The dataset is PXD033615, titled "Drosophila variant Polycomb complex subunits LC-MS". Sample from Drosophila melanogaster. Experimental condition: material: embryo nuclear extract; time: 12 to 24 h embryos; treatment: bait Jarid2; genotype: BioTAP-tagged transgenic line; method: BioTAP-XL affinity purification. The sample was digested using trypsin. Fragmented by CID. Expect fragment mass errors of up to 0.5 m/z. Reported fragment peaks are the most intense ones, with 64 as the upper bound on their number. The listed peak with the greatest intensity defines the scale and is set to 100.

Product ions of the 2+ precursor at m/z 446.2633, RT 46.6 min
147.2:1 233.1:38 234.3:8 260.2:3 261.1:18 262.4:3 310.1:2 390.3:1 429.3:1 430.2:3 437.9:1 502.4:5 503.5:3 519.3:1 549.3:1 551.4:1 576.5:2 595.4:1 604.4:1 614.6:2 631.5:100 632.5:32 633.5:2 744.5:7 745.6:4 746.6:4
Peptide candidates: {"FIEELIK": "99%"}
Calculated mass: 890.5113 Da | Mass error: +0.8 ppm | Intensity explained: 71% | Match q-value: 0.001 | Protein match: Histone-lysine N-methyltransferase E(z) (E(z), P42124) | Position in protein: 138-144 | Protein's organism: Drosophila melanogaster | Order not fixed by the main ion series: none
Labelled peaks: {"631.5": "y5", "233.1": "a2", "261.1": "b2", "744.5": "y6", "502.4": "y4", "260.2": "y2", "519.3": "b4", "147.2": "y1"}